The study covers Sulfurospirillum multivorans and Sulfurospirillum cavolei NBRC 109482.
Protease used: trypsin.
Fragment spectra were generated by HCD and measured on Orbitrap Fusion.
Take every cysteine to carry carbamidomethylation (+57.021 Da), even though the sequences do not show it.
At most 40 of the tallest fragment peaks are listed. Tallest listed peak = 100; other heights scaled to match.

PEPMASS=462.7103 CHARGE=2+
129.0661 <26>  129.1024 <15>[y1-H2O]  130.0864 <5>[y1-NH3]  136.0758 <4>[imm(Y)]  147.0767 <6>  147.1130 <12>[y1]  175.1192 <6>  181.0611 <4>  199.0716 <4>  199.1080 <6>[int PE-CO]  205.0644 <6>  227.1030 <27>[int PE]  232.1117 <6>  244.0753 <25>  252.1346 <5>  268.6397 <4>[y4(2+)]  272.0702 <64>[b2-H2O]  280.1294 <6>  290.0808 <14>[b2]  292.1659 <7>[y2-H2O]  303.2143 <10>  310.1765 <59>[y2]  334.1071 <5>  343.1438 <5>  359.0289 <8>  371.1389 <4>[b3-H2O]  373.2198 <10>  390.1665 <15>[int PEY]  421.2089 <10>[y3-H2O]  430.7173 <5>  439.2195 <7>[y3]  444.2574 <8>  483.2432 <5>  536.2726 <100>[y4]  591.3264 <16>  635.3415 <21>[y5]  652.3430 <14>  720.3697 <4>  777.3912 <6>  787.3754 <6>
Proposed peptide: ECVPEYK (prob. 99%)
Mods: only the fixed ones; Formula: C40H61N9O14S; Precursor mass error: +0.2 ppm; Share of listed intensity explained: 66%; Precursor neutral mass: 923.406 Da; Order taken from the database: E1-C2